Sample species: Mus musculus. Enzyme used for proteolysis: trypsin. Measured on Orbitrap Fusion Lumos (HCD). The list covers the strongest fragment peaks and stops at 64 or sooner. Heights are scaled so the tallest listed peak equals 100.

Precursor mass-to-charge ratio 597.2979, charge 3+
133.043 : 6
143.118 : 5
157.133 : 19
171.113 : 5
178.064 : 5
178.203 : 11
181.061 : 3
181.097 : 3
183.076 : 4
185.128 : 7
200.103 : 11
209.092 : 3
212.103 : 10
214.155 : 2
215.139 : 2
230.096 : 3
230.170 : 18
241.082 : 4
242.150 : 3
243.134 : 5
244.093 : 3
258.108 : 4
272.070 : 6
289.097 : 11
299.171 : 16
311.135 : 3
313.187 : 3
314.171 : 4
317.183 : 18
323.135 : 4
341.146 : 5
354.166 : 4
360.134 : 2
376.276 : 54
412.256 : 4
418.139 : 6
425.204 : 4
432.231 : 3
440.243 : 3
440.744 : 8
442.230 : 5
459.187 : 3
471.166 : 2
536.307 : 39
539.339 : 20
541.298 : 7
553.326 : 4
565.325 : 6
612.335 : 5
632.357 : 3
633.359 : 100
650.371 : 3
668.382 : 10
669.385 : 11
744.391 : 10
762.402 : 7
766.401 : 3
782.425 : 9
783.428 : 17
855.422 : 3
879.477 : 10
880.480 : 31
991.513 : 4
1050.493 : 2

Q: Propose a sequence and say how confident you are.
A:
- VAQLEAQC[+57.0215]QEPC[+57.0215]K[+229.1629], 0.99

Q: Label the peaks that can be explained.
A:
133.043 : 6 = imm. C(cam)
143.118 : 5 = a2+
157.133 : 19 = ?
171.113 : 5 = b2+
178.064 : 5 = ?
178.203 : 11 = ?
181.061 : 3 = ?
181.097 : 3 = ?
183.076 : 4 = ?
185.128 : 7 = ?
200.103 : 11 = int. AQ
209.092 : 3 = ?
212.103 : 10 = ?
214.155 : 2 = int. QL-CO
215.139 : 2 = int. LE-CO
230.096 : 3 = ?
230.170 : 18 = cleaved tag
241.082 : 4 = ?
242.150 : 3 = int. QL
243.134 : 5 = int. LE
244.093 : 3 = ?
258.108 : 4 = int. QE
272.070 : 6 = ?
289.097 : 11 = int. QC[+57.0215]
299.171 : 16 = b3+
311.135 : 3 = ?
313.187 : 3 = int. AQL
314.171 : 4 = int. LEA
317.183 : 18 = y3++
323.135 : 4 = ?
341.146 : 5 = ?
354.166 : 4 = ?
360.134 : 2 = int. AQC[+57.0215]
376.276 : 54 = y1+
412.256 : 4 = b4+
418.139 : 6 = int. C[+57.0215]QE
425.204 : 4 = ?
432.231 : 3 = ?
440.243 : 3 = ?
440.744 : 8 = ?
442.230 : 5 = int. AQLE
459.187 : 3 = ?
471.166 : 2 = ?
536.307 : 39 = y2+
539.339 : 20 = ?
541.298 : 7 = b5+
553.326 : 4 = ?
565.325 : 6 = ?
612.335 : 5 = b6+
632.357 : 3 = ?
633.359 : 100 = y3+
650.371 : 3 = ?
668.382 : 10 = ?
669.385 : 11 = ?
744.391 : 10 = y4-H2O+
762.402 : 7 = y4+
766.401 : 3 = ?
782.425 : 9 = ?
783.428 : 17 = ?
855.422 : 3 = ?
879.477 : 10 = ?
880.480 : 31 = ?
991.513 : 4 = ?
1050.493 : 2 = y6+

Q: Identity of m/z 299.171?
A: For m/z 299.171, the assignment is b3+: the first 3 residues (VAQ), charge 1+.

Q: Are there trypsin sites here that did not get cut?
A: Zero.

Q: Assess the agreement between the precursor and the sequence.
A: +1.0 ppm, based on a calculated m/z of 597.2973.